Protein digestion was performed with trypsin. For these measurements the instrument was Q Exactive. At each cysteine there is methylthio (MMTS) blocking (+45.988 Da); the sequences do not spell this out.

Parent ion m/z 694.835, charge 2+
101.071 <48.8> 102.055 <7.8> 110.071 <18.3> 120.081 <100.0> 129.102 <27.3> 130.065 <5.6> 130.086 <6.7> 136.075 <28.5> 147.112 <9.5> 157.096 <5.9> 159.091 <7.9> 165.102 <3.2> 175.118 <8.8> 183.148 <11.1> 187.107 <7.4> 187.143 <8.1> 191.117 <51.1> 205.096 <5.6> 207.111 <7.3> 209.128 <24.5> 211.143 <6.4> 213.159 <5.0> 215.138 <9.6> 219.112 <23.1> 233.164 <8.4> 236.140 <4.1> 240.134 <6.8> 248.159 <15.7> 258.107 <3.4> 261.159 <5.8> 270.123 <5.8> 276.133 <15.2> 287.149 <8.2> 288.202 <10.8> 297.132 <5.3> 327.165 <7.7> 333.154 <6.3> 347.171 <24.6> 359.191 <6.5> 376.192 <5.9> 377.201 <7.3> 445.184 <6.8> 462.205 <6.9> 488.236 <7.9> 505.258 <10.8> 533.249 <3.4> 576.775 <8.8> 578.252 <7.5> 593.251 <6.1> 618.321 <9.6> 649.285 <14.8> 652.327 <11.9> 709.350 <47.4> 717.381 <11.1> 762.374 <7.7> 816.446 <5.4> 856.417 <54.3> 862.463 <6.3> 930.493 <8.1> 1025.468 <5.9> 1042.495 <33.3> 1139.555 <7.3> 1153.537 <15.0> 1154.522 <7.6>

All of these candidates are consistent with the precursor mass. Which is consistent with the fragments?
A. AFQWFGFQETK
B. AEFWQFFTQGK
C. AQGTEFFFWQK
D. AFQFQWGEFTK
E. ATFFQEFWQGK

AFQWFGFQETK, candidate A.

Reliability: 99%
Explained peaks:
imm(Q): 101.071
imm(E): 102.055
imm(F): 120.081
y(1)-H2O: 129.102
y(1)-NH3: 130.086
y(1): 147.112
imm(W): 159.091
a(2): 191.117
internal FG: 205.096
b(2): 219.112
y(2): 248.159
internal QE: 258.107
internal FQ: 276.133
internal GFQ: 333.154
b(3): 347.171
y(3)-H2O: 359.191
y(3): 377.201
y(4)-NH3: 488.236
y(4): 505.258
b(4): 533.249
y(9)-H2O(2+): 576.775
y(5): 652.327
y(6): 709.350
y(7): 856.417
y(8)-NH3: 1025.468
y(8): 1042.495
y(9)-NH3: 1153.537